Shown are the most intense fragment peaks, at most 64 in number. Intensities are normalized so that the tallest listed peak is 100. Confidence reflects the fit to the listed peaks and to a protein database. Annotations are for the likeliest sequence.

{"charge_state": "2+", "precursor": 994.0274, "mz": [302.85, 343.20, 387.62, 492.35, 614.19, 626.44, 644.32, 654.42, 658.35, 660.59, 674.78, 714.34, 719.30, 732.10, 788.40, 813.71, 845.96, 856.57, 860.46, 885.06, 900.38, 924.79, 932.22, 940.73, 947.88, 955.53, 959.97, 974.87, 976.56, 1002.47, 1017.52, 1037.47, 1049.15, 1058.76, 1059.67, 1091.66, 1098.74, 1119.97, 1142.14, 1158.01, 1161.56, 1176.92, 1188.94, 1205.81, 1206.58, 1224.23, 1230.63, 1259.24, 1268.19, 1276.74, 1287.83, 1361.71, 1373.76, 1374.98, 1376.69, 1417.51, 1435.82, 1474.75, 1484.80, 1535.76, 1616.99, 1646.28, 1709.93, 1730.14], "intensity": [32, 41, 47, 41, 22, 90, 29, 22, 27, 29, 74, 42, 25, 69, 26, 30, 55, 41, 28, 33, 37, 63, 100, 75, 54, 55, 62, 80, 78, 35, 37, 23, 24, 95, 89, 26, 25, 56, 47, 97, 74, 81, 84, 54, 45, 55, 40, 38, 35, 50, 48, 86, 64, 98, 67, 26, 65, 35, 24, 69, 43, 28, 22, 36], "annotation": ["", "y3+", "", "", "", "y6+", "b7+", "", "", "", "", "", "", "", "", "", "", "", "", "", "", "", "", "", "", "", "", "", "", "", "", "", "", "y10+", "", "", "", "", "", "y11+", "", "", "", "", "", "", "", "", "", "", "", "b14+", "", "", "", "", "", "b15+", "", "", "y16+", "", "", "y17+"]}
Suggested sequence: DAALSDAGEVVFSVLGLTSK(+8.01), 75%

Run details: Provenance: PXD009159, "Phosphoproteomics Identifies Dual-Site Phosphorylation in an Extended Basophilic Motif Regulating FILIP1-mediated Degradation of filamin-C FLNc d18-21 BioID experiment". Biological source: Mus musculus. The sample: strain: C2; material: myotubes; treatment: electrical pulse stimulation 4 h; time: differentiation day 4; extract: streptavidin pull-down of biotinylated proteins; mixed conditions: BirA* control, BirA*-FLNc d18-21 with biotin, BirA*-FLNc d18-21 without biotin. Digestion protease: trypsin. These spectra were measured on LTQ Orbitrap Elite. Fragment tolerance: 0.5 m/z.